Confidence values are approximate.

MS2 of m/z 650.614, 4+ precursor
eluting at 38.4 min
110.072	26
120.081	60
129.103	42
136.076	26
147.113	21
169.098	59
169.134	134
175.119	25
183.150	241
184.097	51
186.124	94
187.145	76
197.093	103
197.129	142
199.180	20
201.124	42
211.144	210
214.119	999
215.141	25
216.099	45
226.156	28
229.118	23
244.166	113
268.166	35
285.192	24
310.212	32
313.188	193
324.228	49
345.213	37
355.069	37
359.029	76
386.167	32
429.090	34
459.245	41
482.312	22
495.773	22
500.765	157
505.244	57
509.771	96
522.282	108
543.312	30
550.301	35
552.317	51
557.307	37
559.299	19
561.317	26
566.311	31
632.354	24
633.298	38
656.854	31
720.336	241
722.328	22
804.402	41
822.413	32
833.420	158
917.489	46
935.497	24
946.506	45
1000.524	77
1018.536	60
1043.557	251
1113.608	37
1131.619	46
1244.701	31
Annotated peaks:
  147.113 y1
  244.166 y2
  345.213 y3
  505.244 y4
  633.298 y5
  720.336 y6
  833.420 y7
  946.506 y8
  1043.557 y9
  522.282 y9++
  214.119 b2
  313.188 b3
  129.103 y1-H2O
  226.156 y2-H2O
  197.093 b2-NH3
  656.854 b13-H2O++
  186.124 a2
  285.192 a3
  169.134 int. VP-CO
  183.150 int. IP-CO
  187.145 int. TI-CO
  197.129 int. VP
  201.124 int. IS
  211.144 int. IP
  215.141 int. TI
  216.099 int. SQ
  310.212 int. PVI
  324.228 int. IIP
  561.317 int. PVIGGH
  110.072 Imm-H
ID: VNVPVIGGHAGK(+100.02)TIIPLISQC(+57.02)TPK
Reliability: fairly confident
Runners-up: n/a
PTMs: succinylation on K12 and carbamidomethylation on C21
Theoretical neutral mass: 2598.4203 Da
Backbone bonds with an ion: 11 of 23
Protein: Malate dehydrogenase, mitochondrial (Mdh2, P08249)
Location: 192-215
Protein's organism: Mus musculus
Neutral mass: 2598.427 Da
Order not shown by the fragments: V1-N2, P4-I15

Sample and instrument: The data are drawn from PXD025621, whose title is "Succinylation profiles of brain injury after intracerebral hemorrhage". The sample material stems from Mus musculus. The study asks how lysine succinylation of brain proteins changes after intracerebral hemorrhage in mice. Hemorrhage was induced by collagenase injection into the left striatum, with saline-injected sham controls. Brain tissue was taken 3 days later for label-free quantitative succinylproteomics, with three biological replicates per group. Enzyme: trypsin. Data were collected with HCD fragmentation on Q Exactive HF.